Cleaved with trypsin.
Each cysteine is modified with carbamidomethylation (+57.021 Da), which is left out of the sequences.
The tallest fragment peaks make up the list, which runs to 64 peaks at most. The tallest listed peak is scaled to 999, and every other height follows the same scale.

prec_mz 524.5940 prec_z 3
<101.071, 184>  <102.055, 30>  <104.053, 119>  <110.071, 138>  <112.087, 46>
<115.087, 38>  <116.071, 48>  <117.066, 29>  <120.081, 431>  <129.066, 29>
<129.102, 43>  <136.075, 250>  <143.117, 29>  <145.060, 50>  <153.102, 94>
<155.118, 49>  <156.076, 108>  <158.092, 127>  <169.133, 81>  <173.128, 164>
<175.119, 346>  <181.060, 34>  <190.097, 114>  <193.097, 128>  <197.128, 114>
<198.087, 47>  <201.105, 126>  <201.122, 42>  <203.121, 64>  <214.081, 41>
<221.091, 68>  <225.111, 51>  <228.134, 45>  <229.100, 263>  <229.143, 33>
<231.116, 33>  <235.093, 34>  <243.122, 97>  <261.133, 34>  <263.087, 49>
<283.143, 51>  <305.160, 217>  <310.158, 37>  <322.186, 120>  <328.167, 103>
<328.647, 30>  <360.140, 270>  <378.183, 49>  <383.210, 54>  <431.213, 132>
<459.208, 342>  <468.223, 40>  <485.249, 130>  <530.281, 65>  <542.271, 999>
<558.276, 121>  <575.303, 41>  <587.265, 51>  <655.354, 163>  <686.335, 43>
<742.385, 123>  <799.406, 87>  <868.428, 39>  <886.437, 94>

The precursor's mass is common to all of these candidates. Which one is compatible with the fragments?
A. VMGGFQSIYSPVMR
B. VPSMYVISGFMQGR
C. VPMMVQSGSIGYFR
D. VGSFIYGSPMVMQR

The answer is C.

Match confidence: 99%
Peak identities: y1 +R at 175.119; y2 +F at 322.186; y3 +Y at 485.249; y4 +G at 542.271; y5 +I at 655.354; y6 +S at 742.385; y7 +G at 799.406; y8 +S at 886.437; b2 +VP at 197.128; b3 +M at 328.167; b4 +M at 459.208; b5 +V at 558.276; b6 +Q at 686.335; y1-NH3 at 158.092; y2-NH3 at 305.160; y3-NH3 at 468.223; y8-H2O at 868.428; b3-H2O at 310.158; a2 at 169.133; a4 at 431.213; a5 at 530.281; int. SG-CO at 117.066; int. SG at 145.060; int. SI-CO at 173.128; int. GY-CO at 193.097; int. PM-CO at 201.105; int. SI at 201.122; int. MV-CO at 203.121; int. GY at 221.091; int. VQ at 228.134; int. PM at 229.100; int. MV at 231.116; int. MM-CO at 235.093; int. MM at 263.087; int. PMM at 360.140; int. PMMVQ at 587.265; Imm-Q at 101.071; Imm-M at 104.053; Imm-R-NH3 at 112.087; Imm-F at 120.081; Imm-Y at 136.075